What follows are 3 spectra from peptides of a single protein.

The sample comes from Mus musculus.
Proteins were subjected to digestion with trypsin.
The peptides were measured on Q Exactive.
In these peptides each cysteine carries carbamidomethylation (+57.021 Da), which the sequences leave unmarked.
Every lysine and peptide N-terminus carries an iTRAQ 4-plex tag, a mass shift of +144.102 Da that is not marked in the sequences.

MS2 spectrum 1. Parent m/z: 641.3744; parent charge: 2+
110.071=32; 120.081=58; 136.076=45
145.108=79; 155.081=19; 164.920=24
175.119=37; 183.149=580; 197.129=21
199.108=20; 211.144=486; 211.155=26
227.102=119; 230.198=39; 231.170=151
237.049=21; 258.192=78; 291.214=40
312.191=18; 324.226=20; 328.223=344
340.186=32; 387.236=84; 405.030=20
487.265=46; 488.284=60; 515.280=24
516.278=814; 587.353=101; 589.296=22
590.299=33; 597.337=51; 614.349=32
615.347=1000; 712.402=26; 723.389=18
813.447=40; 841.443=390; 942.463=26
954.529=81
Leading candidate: IEEVPELPLV
ID confidence: almost certain
Ions assigned: {"145.108": "tag ion", "183.149": "internal-LP-CO", "197.129": "internal-VP", "199.108": "internal-PE-CO", "211.144": "internal-LP", "227.102": "internal-PE", "230.198": "a1", "231.170": "y2", "258.192": "b1", "324.226": "internal-LPL", "328.223": "y3", "340.186": "internal-PEL", "387.236": "b2", "488.284": "a3", "516.278": "b3", "587.353": "a4", "597.337": "b4-H2O", "615.347": "b4", "712.402": "b5", "813.447": "a6", "841.443": "b6", "954.529": "b7"}

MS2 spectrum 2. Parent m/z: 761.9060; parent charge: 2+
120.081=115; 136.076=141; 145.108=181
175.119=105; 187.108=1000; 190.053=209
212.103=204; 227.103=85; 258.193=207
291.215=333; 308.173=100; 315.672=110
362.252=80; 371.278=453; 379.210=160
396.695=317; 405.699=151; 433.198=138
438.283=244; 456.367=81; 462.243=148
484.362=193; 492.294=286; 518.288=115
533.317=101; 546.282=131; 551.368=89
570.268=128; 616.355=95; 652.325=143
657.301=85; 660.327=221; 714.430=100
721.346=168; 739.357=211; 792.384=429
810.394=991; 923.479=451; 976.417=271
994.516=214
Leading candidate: YAICSALAASALPA
ID confidence: almost certain
Ions assigned: {"136.076": "imm(Y)", "145.108": "tag ion", "187.108": "y2", "308.173": "b1", "379.210": "b2", "492.294": "b3", "652.325": "b4", "721.346": "b5-H2O", "739.357": "b5", "792.384": "b6-H2O", "810.394": "b6", "923.479": "b7", "994.516": "b8"}

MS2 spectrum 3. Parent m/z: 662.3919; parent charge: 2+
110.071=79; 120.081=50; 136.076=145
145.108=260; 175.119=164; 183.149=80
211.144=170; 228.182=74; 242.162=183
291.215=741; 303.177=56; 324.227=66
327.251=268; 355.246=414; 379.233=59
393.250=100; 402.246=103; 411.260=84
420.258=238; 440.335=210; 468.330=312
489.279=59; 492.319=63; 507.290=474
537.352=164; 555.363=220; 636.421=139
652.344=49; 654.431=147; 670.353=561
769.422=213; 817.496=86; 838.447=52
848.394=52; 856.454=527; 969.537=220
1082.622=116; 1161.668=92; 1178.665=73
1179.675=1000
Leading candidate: PLISVYSEK
ID confidence: almost certain
Ions assigned: {"136.076": "imm(Y)", "145.108": "tag ion", "242.162": "b1", "291.215": "y1", "327.251": "a2", "355.246": "b2", "402.246": "y2-H2O", "420.258": "y2", "440.335": "a3", "468.330": "b3", "489.279": "y3-H2O", "507.290": "y3", "537.352": "b4-H2O", "555.363": "b4", "636.421": "b5-H2O", "652.344": "y4-H2O", "654.431": "b5", "670.353": "y4", "769.422": "y5", "817.496": "b6", "838.447": "y6-H2O", "856.454": "y6", "969.537": "y7", "1082.622": "y8"}

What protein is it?
Large ribosomal subunit protein uL4 (Rpl4, Q9D8E6).

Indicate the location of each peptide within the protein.
PLISVYSEK (6-14), YAICSALAASALPA (122-135), IEEVPELPLV (144-153).

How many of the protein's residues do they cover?
8% of the sequence (33 out of 419 residues).